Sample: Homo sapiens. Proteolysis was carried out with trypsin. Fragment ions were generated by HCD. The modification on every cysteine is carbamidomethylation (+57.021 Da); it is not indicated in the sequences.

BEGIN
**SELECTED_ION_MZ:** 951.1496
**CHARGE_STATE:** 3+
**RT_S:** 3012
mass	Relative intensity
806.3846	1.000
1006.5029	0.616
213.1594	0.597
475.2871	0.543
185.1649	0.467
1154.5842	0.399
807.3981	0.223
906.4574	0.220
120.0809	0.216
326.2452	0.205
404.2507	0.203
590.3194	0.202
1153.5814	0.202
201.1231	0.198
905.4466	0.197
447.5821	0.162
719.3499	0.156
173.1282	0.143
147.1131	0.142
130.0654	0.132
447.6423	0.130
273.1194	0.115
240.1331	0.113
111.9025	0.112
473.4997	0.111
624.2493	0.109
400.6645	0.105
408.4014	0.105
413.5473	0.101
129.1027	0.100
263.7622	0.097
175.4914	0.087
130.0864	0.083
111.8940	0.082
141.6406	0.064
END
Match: VLISGPNDASTVSLGNTAFTVSEDAGTVK via the M+1 peak
Reliability: 85%
PTMs: none; Calculated monoisotopic mass: 2849.4294 Da; Intensity explained: 78%; Cleavages seen: 12 of 28; Protein: Extracellular matrix organizing protein FRAS1 (FRAS1, Q86XX4); Taxon: Homo sapiens; Observed mass: 2850.427 Da (M+1 peak); Order not shown by the fragments: V1-L2, S4-V12, S13-A18, G26-V28
Explained peaks:
120.0809 → imm. F
129.1027 → y1-H2O
130.0864 → y1-NH3
147.1131 → y1
173.1282 → int. IS-CO
185.1649 → a2
201.1231 → int. IS
213.1594 → b2
273.1194 → int. GNT
326.2452 → b3
404.2507 → y4
475.2871 → y5
590.3194 → y6
719.3499 → y7
806.3846 → y8
905.4466 → y9
906.4574 → y9 M+1
1006.5029 → y10
1153.5814 → y11
1154.5842 → b12